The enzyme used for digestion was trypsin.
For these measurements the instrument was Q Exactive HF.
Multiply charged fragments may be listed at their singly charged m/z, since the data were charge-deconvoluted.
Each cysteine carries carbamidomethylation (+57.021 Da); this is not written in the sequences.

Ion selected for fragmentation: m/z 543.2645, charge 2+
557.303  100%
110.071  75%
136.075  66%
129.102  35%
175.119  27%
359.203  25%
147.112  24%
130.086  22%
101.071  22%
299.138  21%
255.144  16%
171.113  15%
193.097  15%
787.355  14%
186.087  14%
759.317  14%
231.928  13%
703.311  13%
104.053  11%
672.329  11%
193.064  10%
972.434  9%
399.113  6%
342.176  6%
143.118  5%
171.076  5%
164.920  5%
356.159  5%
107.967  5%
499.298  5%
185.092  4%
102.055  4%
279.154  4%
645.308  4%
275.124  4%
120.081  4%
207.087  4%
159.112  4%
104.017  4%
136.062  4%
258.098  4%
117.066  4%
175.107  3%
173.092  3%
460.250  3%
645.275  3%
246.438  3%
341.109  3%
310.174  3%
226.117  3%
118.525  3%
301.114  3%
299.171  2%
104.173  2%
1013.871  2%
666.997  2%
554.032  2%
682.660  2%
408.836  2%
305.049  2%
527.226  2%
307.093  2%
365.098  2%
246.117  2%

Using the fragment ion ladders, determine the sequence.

Charge 2+ and m/z 543.2645 put the neutral mass of the precursor at 1084.514 Da.

y ladder, starting at 19.018 for water plus a proton, read from the C-terminus:
y1 175.119: +156.101 = R
y3 359.203: +184.084 = a gap that could be P + S
y4 460.250: +101.047 = T
y5 557.303: +97.053 = P
y6 672.329: +115.026 = D
y7 787.355: +115.026 = D
y9 972.434: +185.079 = a gap that could be A + N, or G + Q
Remainder from the last y ion to MH+: 113.09 = L/I

With a proton (1.007) as the starting point, the b ladder from the N-terminus reads:
b2 171.113: +170.106 = a gap that could be A + V, or G + L/I
b3 299.171: +128.058 = Q

From b 171.113, y 972.434 and the neutral mass: 57.02 = G

The steps fix LGQDDPT[184.084]R, where a mass stands for residues that they leave open. Leu and Ile weigh the same, so both are written L.

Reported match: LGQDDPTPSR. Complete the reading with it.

- PS: calculated 184.085, observed 184.084
Its calculated mass is 1084.515 Da, and the precursor gives 1084.514.

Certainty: 99%
Explained peaks: 557.303: y5+, 175.119: y1+, 359.203: y3+, 101.071: immonium Q, 171.113: b2+, 787.355: y7+, 672.329: y6+, 972.434: y9+, 342.176: y3-NH3+, 143.118: a2+, 279.154: y5++, 460.250: y4+, 301.114: internal GQD, 299.171: b3+